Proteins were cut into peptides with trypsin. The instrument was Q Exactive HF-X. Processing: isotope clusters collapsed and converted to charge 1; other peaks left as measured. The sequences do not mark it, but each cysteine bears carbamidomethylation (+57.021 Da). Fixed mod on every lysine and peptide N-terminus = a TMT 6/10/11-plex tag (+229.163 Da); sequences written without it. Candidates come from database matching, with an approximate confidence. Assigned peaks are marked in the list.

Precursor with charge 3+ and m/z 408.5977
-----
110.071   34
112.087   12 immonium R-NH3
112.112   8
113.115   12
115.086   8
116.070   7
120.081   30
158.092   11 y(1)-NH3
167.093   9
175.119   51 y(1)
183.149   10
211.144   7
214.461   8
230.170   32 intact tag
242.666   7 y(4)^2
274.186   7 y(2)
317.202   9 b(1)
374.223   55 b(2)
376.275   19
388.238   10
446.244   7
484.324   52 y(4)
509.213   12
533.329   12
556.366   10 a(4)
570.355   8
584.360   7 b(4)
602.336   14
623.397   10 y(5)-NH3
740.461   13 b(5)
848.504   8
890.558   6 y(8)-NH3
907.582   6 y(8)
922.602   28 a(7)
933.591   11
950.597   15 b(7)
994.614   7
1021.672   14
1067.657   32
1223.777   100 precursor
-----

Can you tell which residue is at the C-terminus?
Arginine (R)

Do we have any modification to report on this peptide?
No modifications to list.

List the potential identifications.
  SGPIRPIVR (near certain)

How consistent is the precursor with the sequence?
Theory gives m/z 408.5977; the error is then 0.0 ppm.

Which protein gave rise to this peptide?
Large ribosomal subunit protein eL13 (RPL13, P26373), residues 52 to 60.

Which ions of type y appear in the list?
y1, y2, y4 and y8.